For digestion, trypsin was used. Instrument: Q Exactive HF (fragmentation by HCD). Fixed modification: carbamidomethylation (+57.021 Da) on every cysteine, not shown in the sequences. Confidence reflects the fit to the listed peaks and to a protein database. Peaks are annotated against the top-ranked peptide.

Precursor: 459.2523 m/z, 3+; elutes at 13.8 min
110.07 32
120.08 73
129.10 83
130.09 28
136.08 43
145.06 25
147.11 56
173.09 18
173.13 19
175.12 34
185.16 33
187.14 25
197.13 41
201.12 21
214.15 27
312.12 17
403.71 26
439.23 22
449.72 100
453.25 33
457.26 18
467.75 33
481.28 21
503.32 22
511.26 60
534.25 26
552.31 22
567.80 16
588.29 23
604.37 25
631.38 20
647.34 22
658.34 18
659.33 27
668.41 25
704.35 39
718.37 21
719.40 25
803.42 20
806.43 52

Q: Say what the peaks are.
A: 129.10 -> y1-H2O, 511.26 -> y10++, 147.11 -> y1, 806.43 -> y7, 453.25 -> precursor-H2O+++, 467.75 -> y9++, 130.09 -> y1-NH3, 214.15 -> a2, 403.71 -> y7++, 719.40 -> y6, 604.37 -> y5, 552.31 -> b6-H2O, 439.23 -> y8++, 481.28 -> b5-H2O, 567.80 -> y11++

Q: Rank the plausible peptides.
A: QLLSGASDDTLKK - 99%